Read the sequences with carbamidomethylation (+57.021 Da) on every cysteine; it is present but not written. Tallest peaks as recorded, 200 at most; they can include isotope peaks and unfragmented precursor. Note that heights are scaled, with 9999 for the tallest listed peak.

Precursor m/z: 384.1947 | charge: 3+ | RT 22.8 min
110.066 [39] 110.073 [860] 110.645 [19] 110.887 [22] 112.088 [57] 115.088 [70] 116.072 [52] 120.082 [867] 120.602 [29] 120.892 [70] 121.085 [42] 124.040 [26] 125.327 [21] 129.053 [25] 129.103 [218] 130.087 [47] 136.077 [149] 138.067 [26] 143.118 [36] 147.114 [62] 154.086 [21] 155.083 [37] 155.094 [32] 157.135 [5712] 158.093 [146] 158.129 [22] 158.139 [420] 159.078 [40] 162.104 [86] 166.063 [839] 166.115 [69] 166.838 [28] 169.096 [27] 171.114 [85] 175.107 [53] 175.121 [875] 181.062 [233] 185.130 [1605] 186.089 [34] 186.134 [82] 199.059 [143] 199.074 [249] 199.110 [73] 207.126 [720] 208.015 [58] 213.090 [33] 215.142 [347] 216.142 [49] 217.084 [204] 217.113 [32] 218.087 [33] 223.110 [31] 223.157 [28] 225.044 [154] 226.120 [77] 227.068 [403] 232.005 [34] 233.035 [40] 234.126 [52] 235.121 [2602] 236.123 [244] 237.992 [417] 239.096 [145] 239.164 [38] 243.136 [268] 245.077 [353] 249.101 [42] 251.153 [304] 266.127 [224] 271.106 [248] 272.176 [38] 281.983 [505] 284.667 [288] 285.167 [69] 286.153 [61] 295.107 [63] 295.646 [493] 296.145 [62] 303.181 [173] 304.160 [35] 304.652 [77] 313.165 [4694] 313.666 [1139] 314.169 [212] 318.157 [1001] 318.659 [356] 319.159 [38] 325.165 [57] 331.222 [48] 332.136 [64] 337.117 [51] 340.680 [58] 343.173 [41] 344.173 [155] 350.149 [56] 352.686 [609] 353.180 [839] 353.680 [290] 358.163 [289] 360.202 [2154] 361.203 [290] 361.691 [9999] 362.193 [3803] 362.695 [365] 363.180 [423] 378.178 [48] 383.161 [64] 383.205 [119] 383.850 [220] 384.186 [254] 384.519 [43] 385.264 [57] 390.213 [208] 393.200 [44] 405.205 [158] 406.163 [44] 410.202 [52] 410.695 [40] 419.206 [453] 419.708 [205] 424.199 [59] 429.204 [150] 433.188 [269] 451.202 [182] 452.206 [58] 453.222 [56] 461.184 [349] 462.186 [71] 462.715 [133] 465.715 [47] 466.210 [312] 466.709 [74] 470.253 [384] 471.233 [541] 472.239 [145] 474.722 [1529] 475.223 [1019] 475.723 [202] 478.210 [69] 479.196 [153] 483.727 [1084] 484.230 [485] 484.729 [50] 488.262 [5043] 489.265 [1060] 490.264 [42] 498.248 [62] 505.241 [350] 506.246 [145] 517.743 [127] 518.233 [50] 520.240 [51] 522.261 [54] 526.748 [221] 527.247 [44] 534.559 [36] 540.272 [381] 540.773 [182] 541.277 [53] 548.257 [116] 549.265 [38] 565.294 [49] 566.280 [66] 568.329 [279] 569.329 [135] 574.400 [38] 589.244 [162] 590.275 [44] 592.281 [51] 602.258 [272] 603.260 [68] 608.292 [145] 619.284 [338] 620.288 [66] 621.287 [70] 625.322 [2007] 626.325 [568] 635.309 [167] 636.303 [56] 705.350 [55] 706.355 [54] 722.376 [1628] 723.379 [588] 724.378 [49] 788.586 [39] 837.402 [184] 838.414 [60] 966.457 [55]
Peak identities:
175.12	y1
303.18	y2
360.20	y3
488.26	y4
625.32	y5
313.17	y5(2+)
722.38	y6
361.69	y6(2+)
837.40	y7
419.21	y7(2+)
966.46	y8
483.73	y8(2+)
540.27	y9(2+)
185.13	b2
429.20	b4
158.09	y1-NH3
285.17	y2-H2O
286.15	y2-NH3
343.17	y3-NH3
470.25	y4-H2O
471.23	y4-NH3
608.29	y5-NH3
304.65	y5-NH3(2+)
705.35	y6-NH3
353.18	y6-NH3(2+)
410.20	y7-H2O(2+)
410.70	y7-NH3(2+)
474.72	y8-H2O(2+)
157.14	a2
186.09	internal QG
207.13	internal PH-CO
213.09	internal DP
215.14	internal LE-CO
217.08	internal ED-CO
227.07	internal ED-H2O
235.12	internal PH
243.14	internal LE
245.08	internal ED
266.13	internal HQ
350.15	internal DPH
358.16	internal LED
363.18	internal PHQ
478.21	internal DPHQ
479.20	internal EDPH
110.07	Imm-H
112.09	Imm-R-NH3
158.14	a2 M+1
186.13	b2 M+1
218.09	internal ED-CO M+1
236.12	internal PH M+1
313.67	y5(2+) M+1
314.17	y5(2+) M+2
353.68	y6-NH3(2+) M+1
361.20	y3 M+1
362.19	y6(2+) M+1
362.70	y6(2+) M+2
419.71	y7(2+) M+1
472.24	y4-NH3 M+1
475.22	y8-H2O(2+) M+1
475.72	y8-H2O(2+) M+2
484.23	y8(2+) M+1
484.73	y8(2+) M+2
489.27	y4 M+1
490.26	y4 M+2
540.77	y9(2+) M+1
541.28	y9(2+) M+2
626.33	y5 M+1
723.38	y6 M+1
724.38	y6 M+2
Top hit: ALEDPHQGQR
Probability correct: 99%
Not ruled out: none close
Molecular formula: C47H75N17O17; Mass error: +8.3 ppm; Matched intensity: 79%; Source protein: Testis-specific Y-encoded-like protein 6 (TSPYL6, Q8N831); Residues: 16-25; Taxon: Homo sapiens; Order not shown by the fragments: none

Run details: Derived from Homo sapiens. Fragment ions were generated by HCD.